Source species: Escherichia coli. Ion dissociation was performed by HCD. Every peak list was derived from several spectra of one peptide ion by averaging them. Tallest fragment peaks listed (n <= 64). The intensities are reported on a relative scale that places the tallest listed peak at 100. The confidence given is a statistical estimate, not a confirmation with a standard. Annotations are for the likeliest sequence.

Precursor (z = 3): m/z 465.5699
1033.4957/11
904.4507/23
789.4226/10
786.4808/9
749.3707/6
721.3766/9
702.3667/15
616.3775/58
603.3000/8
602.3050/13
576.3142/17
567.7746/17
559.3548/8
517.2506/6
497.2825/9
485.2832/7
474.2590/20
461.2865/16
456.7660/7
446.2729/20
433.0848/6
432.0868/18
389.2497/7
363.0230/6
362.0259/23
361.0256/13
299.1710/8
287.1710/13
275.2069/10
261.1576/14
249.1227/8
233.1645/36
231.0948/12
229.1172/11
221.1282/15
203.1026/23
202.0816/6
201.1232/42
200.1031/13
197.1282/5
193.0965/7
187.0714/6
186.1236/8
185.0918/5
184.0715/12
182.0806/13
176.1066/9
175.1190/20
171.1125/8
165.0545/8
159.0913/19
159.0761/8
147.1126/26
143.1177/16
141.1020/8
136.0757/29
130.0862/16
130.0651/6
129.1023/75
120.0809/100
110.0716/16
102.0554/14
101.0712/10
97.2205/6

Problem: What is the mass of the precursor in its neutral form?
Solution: Mass (neutral) 1393.688 Da, computed as (m/z − 1.00728) × 3.

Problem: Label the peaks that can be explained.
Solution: y1+ = 147.1126 | y2+ = 275.2069 | y3+ = 461.2865 | y4+ = 576.3142 | y6+ = 789.4226 | y7+ = 904.4507 | y8+ = 1033.4957 | y8++ = 517.2506 | y9++ = 567.7746 | b2+ = 261.1576 | y1-H2O+ = 129.1023 | y1-NH3+ = 130.0862 | a2+ = 233.1645 | E immonium = 102.0554 | F immonium = 120.0809 | W immonium = 159.0913

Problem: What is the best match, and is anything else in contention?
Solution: IFTEDNVDWKK (prob. 0.99)

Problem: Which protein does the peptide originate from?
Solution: Cellulose biosynthesis protein BcsG (bcsG, P37659), residues 509 to 519.